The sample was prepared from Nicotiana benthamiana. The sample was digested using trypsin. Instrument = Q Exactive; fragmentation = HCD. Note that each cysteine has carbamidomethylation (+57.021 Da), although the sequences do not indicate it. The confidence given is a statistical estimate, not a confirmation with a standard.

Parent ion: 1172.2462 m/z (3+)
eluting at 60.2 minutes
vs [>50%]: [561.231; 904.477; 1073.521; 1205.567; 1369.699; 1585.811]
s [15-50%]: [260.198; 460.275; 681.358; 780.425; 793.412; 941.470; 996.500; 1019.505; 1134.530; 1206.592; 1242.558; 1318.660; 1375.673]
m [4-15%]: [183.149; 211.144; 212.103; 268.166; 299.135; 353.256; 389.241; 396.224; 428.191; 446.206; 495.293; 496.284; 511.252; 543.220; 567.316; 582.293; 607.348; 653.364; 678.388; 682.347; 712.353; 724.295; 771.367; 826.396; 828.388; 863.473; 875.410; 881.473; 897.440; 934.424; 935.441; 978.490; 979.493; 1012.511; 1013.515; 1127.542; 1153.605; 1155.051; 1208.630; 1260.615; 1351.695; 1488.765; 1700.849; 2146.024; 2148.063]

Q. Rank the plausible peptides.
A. VAGGPLGEVTDPLYPGGSFDPLGLADDPEAFAELK
Posterior probability: 0.99

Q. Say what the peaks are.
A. 183.15 internal PL-CO, 211.14 internal PL, 212.10 internal GGP, 260.20 y2, 268.17 internal GPL, 299.14 internal PGGS, 389.24 y3, 446.21 internal PGGSF, 460.28 y4, 495.29 b6, 561.23 internal PGGSFD, 567.32 internal PLGLAD, 607.35 y5, 653.36 a8, 678.39 y6, 681.36 b8, 780.43 b9, 793.41 y15^2, 881.47 b10, 904.48 y8, 978.49 b11-H2O, 996.50 b11, 1019.51 y9, 1073.52 y21^2, 1134.53 y10, 1155.05 y22^2, 1205.57 y11, 1318.66 y12, 1351.70 b14-H2O, 1369.70 b14, 1375.67 y13, 1488.77 y14, 1585.81 y15, 1700.85 y16, 2146.02 y21

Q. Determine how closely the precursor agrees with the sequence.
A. Error -0.7 ppm vs. calculated m/z 1172.2470.

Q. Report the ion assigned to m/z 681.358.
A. m/z 681.358 corresponds to b8, i.e. the first 8 residues (VAGGPLGE), charge 1+.